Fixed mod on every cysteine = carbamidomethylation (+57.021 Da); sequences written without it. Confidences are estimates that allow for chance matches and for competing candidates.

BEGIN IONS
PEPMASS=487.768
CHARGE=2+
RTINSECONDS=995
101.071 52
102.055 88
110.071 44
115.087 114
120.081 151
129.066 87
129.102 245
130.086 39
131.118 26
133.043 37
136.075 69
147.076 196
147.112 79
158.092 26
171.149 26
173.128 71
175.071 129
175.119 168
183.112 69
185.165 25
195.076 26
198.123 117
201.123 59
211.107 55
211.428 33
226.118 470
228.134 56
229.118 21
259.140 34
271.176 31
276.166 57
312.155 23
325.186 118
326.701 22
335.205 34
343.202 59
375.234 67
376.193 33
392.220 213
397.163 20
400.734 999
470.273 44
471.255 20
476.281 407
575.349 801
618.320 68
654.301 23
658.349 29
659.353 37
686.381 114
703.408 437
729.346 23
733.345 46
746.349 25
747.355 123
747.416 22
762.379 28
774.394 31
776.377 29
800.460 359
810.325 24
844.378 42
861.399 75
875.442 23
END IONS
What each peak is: 400.734 [y7++], 575.349 [y5], 226.118 [internal PQ], 703.408 [y6], 476.281 [y4], 800.460 [y7], 392.220 [y7-NH3++], 147.076 [a2], 175.119 [y1], 175.071 [b2], 325.186 [internal PQV], 198.123 [internal PQ-CO], 686.381 [y6-NH3], 173.128 [internal VT-CO], 183.112 [internal VT-H2O], 375.234 [y3], 201.123 [internal VT], 343.202 [y6-H2O++], 276.166 [y2], 228.134 [internal QV], 101.071 [imm(Q)], 259.140 [y2-NH3], 158.092 [y1-NH3]
First choice: SSPQVTVTR
Match confidence: 99%
Mods: none | Formula: C40H71N13O15 | Monoisotopic mass: 973.5193 Da | Intensity explained: 71% | Cleavages seen: 7 of 8 | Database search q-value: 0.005 | Protein match: Major antigen-like (LOC116302485, A0A6P8ILG1) | Peptide ends: one end was not made by the enzyme | Residues whose order the peaks leave open: none

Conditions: Source organism: Actinia fragacea. Recorded for this sample: material: nematocysts; extract: SDT buffer protein extract, trypsin digest. Peptides were generated by digestion with trypsin. The experiment used Q Exactive HF as its mass spectrometer.